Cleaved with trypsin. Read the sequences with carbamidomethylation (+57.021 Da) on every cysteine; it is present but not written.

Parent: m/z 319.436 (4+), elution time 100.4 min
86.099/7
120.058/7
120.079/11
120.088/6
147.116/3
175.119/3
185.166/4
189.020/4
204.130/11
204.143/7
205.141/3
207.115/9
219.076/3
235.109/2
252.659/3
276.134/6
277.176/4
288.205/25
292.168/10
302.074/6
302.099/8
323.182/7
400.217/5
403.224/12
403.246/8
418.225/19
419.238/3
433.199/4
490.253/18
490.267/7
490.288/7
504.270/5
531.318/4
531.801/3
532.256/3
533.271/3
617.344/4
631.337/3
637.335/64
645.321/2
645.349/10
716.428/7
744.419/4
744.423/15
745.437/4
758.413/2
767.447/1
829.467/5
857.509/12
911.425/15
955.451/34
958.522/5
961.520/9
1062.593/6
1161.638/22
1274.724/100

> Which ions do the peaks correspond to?
1274.72 (precursor), 1161.64 (y(11)), 418.23 (y(4)), 857.51 (b(8)), 645.35 (b(6)), 961.52 (y(9)), 716.43 (a(7)), 86.10 (immonium L/I), 323.18 (b(6)^2+), 400.22 (y(4)-H2O), 185.17 (a(2)), 531.32 (y(5)), 744.42 (b(7)), 767.45 (y(7))

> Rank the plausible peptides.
{"LVTHGHVLVDGK": "confident"}